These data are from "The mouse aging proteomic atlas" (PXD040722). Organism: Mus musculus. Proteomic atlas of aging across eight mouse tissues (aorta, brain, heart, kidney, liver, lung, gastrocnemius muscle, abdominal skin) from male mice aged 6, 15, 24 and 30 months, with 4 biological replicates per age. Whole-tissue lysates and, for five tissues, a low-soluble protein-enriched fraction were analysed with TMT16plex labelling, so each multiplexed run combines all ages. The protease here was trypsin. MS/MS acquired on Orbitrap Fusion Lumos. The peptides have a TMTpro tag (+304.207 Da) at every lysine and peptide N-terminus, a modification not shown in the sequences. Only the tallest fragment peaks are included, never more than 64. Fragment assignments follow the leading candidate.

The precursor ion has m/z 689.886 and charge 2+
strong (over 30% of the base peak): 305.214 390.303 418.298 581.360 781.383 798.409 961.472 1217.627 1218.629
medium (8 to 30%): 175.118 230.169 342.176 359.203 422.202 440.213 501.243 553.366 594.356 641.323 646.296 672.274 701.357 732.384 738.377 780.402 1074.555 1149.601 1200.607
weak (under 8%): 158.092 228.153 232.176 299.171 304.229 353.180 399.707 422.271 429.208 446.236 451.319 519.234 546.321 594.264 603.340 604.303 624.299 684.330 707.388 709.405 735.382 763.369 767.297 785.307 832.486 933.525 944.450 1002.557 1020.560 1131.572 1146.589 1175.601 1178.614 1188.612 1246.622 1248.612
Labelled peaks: 175.118 is y1+ +R | 359.203 is y3+ +PS | 446.236 is y4+ +S | 604.303 is y6+ +GT | 701.357 is y7+ +P | 798.409 is y8+ +P | 399.707 is y8++ | 961.472 is y9+ +Y | 418.298 is b1+ +L | 581.360 is b2+ +Y | 832.486 is b5+ +PPG | 1020.560 is b7+ +TS | 158.092 is y1-NH3+ | 342.176 is y3-NH3+ | 429.208 is y4-NH3+ | 684.330 is y7-NH3+ | 780.402 is y8-H2O+ | 781.383 is y8-NH3+ | 944.450 is y9-NH3+ | 1002.557 is b7-H2O+ | 390.303 is a1+ | 553.366 is a2+ | 353.180 is int(PPGT) | 440.213 is int(PPGTS) | 305.214 is tag ion
Top hit: LYPPGTSPSR
Certainty: almost certain
Formula: C56[13C]7H100N14[15N]2O18
Calculated monoisotopic mass: 1377.7577 Da
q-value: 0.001
Residues whose order the peaks leave open: P8-S9